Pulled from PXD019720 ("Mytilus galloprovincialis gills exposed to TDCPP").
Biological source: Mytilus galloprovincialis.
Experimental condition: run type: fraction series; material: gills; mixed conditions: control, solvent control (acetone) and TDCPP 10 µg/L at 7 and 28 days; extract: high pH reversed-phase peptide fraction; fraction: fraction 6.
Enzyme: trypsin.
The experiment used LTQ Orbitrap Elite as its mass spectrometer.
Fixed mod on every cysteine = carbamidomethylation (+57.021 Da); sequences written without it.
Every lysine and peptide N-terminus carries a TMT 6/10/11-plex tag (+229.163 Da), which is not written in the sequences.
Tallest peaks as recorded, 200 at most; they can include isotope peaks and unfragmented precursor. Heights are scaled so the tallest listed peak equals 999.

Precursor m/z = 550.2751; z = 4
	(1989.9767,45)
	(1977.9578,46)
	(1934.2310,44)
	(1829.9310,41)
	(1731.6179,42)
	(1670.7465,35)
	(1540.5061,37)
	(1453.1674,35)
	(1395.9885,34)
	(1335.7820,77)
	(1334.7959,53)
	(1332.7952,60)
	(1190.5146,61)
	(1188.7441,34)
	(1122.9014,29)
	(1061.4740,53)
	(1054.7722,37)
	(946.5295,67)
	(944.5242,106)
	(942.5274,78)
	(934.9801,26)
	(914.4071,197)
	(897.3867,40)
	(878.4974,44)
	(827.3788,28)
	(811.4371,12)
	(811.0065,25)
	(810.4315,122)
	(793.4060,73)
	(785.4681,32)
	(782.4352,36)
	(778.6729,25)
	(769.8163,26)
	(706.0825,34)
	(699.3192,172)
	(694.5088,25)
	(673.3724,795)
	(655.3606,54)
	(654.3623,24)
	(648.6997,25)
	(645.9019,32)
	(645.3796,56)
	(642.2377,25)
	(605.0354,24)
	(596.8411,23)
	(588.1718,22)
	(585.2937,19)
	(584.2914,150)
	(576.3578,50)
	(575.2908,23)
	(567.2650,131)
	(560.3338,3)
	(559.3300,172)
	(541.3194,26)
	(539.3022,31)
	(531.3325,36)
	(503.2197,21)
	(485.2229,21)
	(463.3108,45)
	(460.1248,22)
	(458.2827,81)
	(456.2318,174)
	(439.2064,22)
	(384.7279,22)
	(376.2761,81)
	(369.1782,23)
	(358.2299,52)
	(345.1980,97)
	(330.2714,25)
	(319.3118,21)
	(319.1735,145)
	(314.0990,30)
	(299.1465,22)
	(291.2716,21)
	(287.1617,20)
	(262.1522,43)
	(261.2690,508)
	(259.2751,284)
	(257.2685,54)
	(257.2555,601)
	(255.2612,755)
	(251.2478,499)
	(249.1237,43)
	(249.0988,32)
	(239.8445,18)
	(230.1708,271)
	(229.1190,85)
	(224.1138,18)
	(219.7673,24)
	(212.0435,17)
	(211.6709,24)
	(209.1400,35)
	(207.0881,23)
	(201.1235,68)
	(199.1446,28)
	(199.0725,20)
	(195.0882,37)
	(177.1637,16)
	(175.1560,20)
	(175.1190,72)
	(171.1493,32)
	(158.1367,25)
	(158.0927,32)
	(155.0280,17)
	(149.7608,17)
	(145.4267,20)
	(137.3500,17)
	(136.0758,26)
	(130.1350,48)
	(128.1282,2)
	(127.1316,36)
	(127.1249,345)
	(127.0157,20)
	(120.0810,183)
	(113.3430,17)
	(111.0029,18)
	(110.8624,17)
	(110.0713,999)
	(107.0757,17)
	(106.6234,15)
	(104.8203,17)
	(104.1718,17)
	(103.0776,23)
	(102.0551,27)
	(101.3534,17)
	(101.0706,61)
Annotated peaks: 175.12 [y1]; 262.15 [y2]; 319.17 [y3]; 456.23 [y4]; 584.29 [y5]; 699.32 [y6]; 827.38 [y7]; 914.41 [y8]; 1061.47 [y9]; 1190.51 [y10]; 345.20 [b1]; 458.28 [b2]; 559.33 [b3]; 673.37 [b4]; 810.43 [b5]; 158.09 [y1-NH3]; 439.21 [y4-NH3]; 567.27 [y5-NH3]; 897.39 [y8-NH3]; 541.32 [b3-H2O]; 655.36 [b4-H2O]; 793.41 [b5-NH3]; 531.33 [a3]; 645.38 [a4]; 782.44 [a5]; 171.15 [int VV-CO]; 195.09 [int HG]; 199.14 [int VV]; 201.12 [int VE-CO]; 229.12 [int VE]; 101.07 [immonium Q]; 102.06 [immonium E]; 110.07 [immonium H]; 120.08 [immonium F]; 230.17 [cleaved tag]; 127.12 [reporter]; 127.13 [reporter]; 128.13 [reporter]; 130.14 [reporter]; 560.33 [b3 iso1]; 585.29 [y5 iso1]; 811.44 [b5 iso1]
Sequences that fit:
1. DLTNHVVEFSQDQHGSR (very strong)
Modifications: only the fixed ones | Formula: C90[13C]4H145N28[15N]O32 | Share of listed intensity explained: 50% | Backbone bonds with an ion: 15 of 16 | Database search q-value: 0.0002 | Protein: Pumilio RNA-binding family (MGAL_10B090163, A0A8B6G0P4) | Residues: 313-329 | Precursor neutral mass: 2197.071 Da | Residues the ladder does not order: none